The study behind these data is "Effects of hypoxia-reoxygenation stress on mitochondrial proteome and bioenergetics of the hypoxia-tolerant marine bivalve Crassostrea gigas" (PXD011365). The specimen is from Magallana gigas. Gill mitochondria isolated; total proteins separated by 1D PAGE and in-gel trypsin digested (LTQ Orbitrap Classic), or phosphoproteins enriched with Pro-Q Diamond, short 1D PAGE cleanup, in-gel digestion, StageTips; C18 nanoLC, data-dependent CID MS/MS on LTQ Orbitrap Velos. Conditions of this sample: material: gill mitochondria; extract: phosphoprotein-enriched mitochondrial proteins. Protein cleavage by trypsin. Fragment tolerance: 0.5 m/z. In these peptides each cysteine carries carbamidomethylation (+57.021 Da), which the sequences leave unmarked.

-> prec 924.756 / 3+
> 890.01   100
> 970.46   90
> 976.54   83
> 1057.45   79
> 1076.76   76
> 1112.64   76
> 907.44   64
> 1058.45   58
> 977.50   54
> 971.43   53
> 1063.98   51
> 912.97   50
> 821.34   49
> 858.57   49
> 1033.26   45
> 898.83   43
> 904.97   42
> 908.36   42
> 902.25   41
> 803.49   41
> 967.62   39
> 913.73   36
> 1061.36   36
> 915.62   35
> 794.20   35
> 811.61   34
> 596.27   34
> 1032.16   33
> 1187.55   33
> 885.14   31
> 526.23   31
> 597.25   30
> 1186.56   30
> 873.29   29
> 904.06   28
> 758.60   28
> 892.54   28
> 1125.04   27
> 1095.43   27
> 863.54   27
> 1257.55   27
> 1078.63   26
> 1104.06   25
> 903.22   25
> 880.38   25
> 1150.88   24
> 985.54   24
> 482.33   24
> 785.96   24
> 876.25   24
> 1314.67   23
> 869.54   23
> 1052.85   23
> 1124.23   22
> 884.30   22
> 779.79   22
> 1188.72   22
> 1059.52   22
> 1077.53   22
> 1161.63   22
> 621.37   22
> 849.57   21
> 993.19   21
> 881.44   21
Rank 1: ASDYIASLSNESNYAESPYLAYTDK, 99%
Modified residues: none
Molecular formula: C122H178N28O46
Calculated monoisotopic mass: 2771.2450 Da
Intensity explained: 41%
Bond coverage: 12 of 24
Marked peaks: 526.23 -> y(4), 621.37 -> b(6), 758.60 -> b(14)^2, 794.20 -> b(15)^2, 811.61 -> y(14)^2, 821.34 -> b(8), 849.57 -> b(16)-H2O^2, 858.57 -> b(16)^2, 873.29 -> y(7), 876.25 -> y(15)^2, 880.38 -> a(9), 902.25 -> b(17)^2, 970.46 -> y(8), 971.43 -> y(8) iso1, 976.54 -> y(17)^2, 1032.16 -> b(19)^2, 1033.26 -> y(18)^2, 1057.45 -> y(9), 1058.45 -> y(9) iso1, 1076.76 -> y(19)^2, 1124.23 -> b(21)^2, 1186.56 -> y(10), 1257.55 -> y(11)